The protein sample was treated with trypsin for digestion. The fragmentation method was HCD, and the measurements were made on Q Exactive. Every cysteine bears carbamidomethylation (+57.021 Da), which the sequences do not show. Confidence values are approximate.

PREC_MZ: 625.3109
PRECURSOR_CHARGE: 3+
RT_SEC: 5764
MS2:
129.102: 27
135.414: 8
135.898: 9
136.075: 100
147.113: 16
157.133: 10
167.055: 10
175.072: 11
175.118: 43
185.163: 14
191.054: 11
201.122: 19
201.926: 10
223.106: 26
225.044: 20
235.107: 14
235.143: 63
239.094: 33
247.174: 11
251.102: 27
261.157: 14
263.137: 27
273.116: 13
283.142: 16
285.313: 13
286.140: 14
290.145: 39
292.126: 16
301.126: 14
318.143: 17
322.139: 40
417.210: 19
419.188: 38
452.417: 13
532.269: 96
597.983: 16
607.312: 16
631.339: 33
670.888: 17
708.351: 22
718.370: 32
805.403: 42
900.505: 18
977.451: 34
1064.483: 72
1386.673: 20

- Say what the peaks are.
  Y immonium (136.075), y4 (532.269), y10 (1064.483), a2 (235.143), y1 (175.118), y7 (805.403), int SYA (322.139), y2 (290.145), y3 (419.188), y9 (977.451), y5 (631.339), y6 (718.370), int SY (251.102), b2 (263.137), int SY-CO (223.106), int LS (201.122), int YA (235.107), y2-NH3 (273.116), int SS (175.072)

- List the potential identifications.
  YVSYALLSGDSSVLEDR
Confidence in the match: very strong
Could also be: none in contention